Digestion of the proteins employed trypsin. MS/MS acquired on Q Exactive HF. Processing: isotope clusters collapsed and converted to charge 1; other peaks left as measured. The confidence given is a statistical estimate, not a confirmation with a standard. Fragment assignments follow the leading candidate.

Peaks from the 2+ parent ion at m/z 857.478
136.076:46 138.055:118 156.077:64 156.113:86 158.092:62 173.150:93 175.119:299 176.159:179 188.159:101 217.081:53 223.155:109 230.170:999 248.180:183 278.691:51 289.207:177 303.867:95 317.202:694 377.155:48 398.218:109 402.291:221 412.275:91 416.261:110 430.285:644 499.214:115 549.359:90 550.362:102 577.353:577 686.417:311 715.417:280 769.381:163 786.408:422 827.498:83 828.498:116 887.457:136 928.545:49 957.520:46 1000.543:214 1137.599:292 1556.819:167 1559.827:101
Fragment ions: 175.119 [y1], 416.261 [y3], 786.408 [y7], 887.457 [y8], 1000.543 [y9], 1137.599 [y10], 317.202 [b1], 430.285 [b2], 577.353 [b3], 827.498 [b5], 928.545 [b6], 158.092 [y1-NH3], 769.381 [y7-NH3], 412.275 [b2-H2O], 289.207 [a1], 402.291 [a2], 549.359 [a3], 217.081 [internal-SE], 398.218 [internal-LFH], 499.214 [internal-PGSEQ], 230.170 [intact tag]
First choice: [+229.1629]-SLFHITPGSEQIR
Estimated probability: 99%
Modifications: a TMT 6/10/11-plex tag on the N-terminus
Calculated monoisotopic mass: 1712.9413 Da
Explained intensity: 71%
Backbone bonds with an ion: 8 of 12
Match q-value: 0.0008